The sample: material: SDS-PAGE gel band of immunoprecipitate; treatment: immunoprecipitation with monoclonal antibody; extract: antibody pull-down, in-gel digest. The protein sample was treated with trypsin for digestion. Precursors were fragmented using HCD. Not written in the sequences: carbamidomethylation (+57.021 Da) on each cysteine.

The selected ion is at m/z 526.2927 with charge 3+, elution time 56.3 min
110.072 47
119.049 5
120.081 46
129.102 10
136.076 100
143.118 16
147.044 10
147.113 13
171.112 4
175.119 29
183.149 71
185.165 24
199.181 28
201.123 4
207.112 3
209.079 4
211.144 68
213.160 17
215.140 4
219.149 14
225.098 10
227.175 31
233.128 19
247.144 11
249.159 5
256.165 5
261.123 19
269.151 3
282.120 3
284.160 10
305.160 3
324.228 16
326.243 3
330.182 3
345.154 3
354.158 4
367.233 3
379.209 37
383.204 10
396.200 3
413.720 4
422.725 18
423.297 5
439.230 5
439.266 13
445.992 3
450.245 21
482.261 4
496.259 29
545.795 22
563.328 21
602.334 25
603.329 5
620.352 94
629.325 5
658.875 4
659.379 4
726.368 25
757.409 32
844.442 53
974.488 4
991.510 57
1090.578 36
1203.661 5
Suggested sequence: YPVIIFSHGLGAFR - 0.95; else YPIVIFSHGLGAFR - 0.05
The peaks leave doubt about the order of one residue pair.
Precursor mass error: +0.1 ppm; Intensity explained: 65%; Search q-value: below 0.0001; Measured neutral mass: 1575.856 Da; Order not fixed by the main ion series: Y1-P2, V3-I5, G11-F13
Peak identities (first sequence):
| m/z | ion |
|---|---|
| 110.072 | immonium H |
| 120.081 | immonium F |
| 136.076 | immonium Y |
| 143.118 | int. GL-CO |
| 171.112 | int. GL |
| 175.119 | y1 |
| 185.165 | int. VI-CO |
| 199.181 | int. II-CO |
| 213.160 | int. VI |
| 225.098 | int. SH |
| 227.175 | int. II |
| 233.128 | a2 |
| 261.123 | b2 |
| 282.120 | int. SHG |
| 305.160 | y2-NH3 |
| 326.243 | int. VII |
| 379.209 | y7^2 |
| 413.720 | y8-H2O^2 |
| 422.725 | y8^2 |
| 423.297 | int. PVII |
| 450.245 | y4 |
| 496.259 | y9^2 |
| 563.328 | y5 |
| 603.329 | y6-NH3 |
| 620.352 | y6 |
| 658.875 | y12^2 |
| 659.379 | y12^2 13C |
| 757.409 | y7 |
| 844.442 | y8 |
| 974.488 | y9-NH3 |
| 991.510 | y9 |